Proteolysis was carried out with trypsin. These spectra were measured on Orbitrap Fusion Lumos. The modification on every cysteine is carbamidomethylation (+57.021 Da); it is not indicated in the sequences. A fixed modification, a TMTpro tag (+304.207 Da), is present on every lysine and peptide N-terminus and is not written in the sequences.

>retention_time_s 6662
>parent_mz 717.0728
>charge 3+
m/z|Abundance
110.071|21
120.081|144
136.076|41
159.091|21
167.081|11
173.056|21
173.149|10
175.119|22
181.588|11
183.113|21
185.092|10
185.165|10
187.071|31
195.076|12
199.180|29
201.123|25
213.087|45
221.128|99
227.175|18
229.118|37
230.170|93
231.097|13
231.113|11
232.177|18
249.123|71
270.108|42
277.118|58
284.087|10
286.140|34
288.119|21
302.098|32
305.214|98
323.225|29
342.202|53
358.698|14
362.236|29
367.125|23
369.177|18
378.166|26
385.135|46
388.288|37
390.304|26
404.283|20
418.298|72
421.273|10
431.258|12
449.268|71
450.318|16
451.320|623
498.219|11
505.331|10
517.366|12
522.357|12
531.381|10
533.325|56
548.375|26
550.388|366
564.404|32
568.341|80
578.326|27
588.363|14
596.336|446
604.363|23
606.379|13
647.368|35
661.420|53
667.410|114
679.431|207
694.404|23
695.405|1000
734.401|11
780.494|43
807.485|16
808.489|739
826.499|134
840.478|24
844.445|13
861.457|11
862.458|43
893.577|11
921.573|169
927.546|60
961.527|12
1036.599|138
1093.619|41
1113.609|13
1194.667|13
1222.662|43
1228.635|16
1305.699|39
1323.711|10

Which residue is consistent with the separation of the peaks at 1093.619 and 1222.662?
The gap comes to 129.043. The residue that fits is glutamate (E), residue mass 129.043.

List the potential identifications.
* GSFVLLDGETFEVK - very high

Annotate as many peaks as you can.
120.081 = imm F, 173.056 = internal-DG, 187.071 = internal-GE, 199.180 = internal-LL-CO, 201.123 = internal-LD-CO, 213.087 = internal-ET-H2O, 221.128 = internal-TF-CO, 227.175 = internal-LL, 229.118 = internal-LD, 231.097 = internal-ET, 231.113 = internal-TF-H2O, 249.123 = internal-TF, 270.108 = internal-GET-H2O, 277.118 = internal-FE, 284.087 = internal-DGE-H2O, 286.140 = internal-LDG, 288.119 = internal-GET, 302.098 = internal-DGE, 305.214 = cleaved tag, 342.202 = internal-LLD, 362.236 = b1, 378.166 = internal-ETF, 421.273 = a2, 431.258 = b2-H2O, 449.268 = b2, 451.320 = y1, 550.388 = y2, 568.341 = a3, 578.326 = b3-H2O, 596.336 = b3, 661.420 = y3-H2O, 667.410 = a4, 679.431 = y3, 695.405 = b4, 780.494 = a5, 808.489 = b5, 826.499 = y4, 893.577 = a6, 921.573 = b6, 927.546 = y5, 1036.599 = b7, 1093.619 = b8, 1113.609 = y7, 1194.667 = a9, 1222.662 = b9, 1228.635 = y8, 1305.699 = b10-H2O, 1323.711 = b10

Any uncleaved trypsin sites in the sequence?
Missed cleavages: none.